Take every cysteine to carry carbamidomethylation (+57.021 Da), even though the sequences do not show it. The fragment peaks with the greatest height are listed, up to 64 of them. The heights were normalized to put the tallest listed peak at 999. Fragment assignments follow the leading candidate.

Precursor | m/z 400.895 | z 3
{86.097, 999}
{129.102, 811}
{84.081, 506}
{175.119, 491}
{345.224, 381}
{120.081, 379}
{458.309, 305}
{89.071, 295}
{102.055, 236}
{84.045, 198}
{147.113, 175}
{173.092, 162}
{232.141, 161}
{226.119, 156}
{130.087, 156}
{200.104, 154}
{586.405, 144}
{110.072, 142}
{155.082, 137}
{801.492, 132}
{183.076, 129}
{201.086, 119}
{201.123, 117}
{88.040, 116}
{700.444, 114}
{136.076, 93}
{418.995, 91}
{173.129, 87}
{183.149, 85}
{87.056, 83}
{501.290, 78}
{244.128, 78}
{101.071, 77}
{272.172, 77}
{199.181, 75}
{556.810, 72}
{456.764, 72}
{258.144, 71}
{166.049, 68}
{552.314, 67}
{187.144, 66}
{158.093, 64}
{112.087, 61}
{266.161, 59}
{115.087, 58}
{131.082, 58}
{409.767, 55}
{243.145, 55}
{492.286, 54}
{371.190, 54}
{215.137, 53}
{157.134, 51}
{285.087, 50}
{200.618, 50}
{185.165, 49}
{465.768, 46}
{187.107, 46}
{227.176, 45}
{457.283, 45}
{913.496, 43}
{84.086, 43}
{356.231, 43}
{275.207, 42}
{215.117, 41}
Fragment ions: Imm-E-18 at 84.045, Imm-K-17 at 84.081, Imm-L/I at 86.097, Imm-N at 87.056, Imm-Q at 101.071, Imm-E at 102.055, Imm-R-17 at 112.087, y1-17 at 158.093, y1 at 175.119, b2-17 at 183.076, b2 at 200.104, y2-17 at 215.117, y2 at 232.141, a3 at 243.145, y3 at 345.224, internal-NKI at 356.231, y8-18^2 at 456.764, y4 at 458.309, y8^2 at 465.768, y9-18^2 at 492.286, y9^2 at 501.290, y10-17^2 at 556.810, y5 at 586.405, y6 at 700.444, y7 at 801.492, y8-17 at 913.496
Best hit: AQAETNKILGR, very strong
Modified residues: none; Molecular formula: C50H89N17O17; Intensity explained: 52%; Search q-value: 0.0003

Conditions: Proteolysis was carried out with trypsin. Run on Q Exactive, fragmented with HCD.